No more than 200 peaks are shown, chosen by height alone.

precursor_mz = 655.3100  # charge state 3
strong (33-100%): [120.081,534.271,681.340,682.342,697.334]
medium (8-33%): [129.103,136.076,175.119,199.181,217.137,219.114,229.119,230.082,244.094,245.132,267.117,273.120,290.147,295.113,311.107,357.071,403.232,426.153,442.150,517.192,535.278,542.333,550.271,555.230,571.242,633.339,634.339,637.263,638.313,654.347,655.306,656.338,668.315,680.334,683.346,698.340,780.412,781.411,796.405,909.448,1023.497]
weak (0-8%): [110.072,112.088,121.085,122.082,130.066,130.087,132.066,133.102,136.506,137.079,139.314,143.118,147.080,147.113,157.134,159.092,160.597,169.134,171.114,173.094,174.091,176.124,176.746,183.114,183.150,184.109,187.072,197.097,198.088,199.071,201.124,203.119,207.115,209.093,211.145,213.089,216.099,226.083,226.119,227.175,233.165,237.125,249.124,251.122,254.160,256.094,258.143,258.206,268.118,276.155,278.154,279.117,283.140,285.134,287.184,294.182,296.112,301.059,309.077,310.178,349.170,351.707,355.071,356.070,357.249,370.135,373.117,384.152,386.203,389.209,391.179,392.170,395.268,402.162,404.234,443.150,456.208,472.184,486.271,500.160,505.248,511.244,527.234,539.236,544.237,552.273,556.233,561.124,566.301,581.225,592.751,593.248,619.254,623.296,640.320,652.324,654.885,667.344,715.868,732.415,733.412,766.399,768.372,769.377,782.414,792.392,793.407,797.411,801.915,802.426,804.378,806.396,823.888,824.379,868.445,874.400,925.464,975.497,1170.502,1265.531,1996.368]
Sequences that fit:
#1 YM(ox)MLIDGTNEVFMIDR - 50%
#2 YMM(ox)LIDGTNEVFMIDR - 45%
The peaks do not settle the modification site.
Taxon: Homo sapiens
Marked peaks (best match): 175.119 y1+, 290.147 y2+, 403.232 y3+, 534.271 y4+, 681.340 y5+, 780.412 y6+, 909.448 y7+, 1023.497 y8+, 311.107 b2+, 442.150 b3+, 555.230 b4+, 668.315 b5+, 273.120 y2-NH3+, 386.203 y3-NH3+, 527.234 a4+, 640.320 a5+, 655.306 p+++, 198.088 int. TN-H2O, 199.181 int. LI-CO, 201.124 int. ID-CO, 216.099 int. TN, 217.137 int. ML-CO, 226.083 int. NE-H2O, 227.175 int. LI, 229.119 int. ID, 244.094 int. NE, 245.132 int. ML, 251.122 int. FM-CO, 279.117 int. FM, 392.170 int. M(ox)ML, 402.162 int. GTNE, 112.088 imm(R-NH3), 120.081 imm(F), 136.076 imm(Y), 121.085 imm(F) M+1, 137.079 imm(Y) M+1, 176.124 y1+ M+1, 404.234 y3+ M+1, 443.150 b3+ M+1, 535.278 y4+ M+1, 556.233 b4+ M+1, 682.342 y5+ M+1, 683.346 y5+ M+2, 781.411 y6+ M+1, 782.414 y6+ M+2

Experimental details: This sample is of Homo sapiens origin. The proteins were cleaved with trypsin. MS/MS fragmentation: HCD.